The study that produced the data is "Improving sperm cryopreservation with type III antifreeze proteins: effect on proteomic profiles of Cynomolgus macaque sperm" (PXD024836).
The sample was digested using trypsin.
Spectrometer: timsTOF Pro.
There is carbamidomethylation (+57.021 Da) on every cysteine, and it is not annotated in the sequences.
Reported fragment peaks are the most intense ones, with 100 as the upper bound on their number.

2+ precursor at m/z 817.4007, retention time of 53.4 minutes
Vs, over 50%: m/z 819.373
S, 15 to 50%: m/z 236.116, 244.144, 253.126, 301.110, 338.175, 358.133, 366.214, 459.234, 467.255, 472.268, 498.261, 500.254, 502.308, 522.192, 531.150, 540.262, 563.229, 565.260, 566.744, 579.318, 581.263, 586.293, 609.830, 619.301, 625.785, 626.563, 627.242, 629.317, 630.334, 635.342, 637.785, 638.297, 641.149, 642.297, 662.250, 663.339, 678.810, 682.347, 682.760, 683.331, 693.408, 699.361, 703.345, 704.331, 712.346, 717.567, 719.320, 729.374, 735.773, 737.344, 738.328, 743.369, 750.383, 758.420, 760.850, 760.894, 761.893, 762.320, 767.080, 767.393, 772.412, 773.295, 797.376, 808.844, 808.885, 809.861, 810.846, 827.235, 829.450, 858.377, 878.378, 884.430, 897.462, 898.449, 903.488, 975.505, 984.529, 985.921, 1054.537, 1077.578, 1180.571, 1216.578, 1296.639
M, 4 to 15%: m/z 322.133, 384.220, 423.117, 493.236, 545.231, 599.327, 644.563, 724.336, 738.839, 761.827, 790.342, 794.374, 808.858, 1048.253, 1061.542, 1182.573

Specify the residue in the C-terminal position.
H (histidine).

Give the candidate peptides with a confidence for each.
SHLNEGVFPWTLPH 0.99

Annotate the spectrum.
y2	253.126
b3	338.175
y3	366.214
y4	467.255
b5	581.263
b11-H2O++	625.785
y5-H2O	635.342
b6	638.297
b12-H2O++	682.347
b7	737.344
y6	750.383
p-NH3++	808.885
b8	884.430
y7	897.462
y10	1182.573
y11	1296.639

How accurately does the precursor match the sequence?
The m/z should be 817.4097 in theory, so the error is -11.0 ppm.

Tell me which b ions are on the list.
b3, b5, b6, b7 and b8.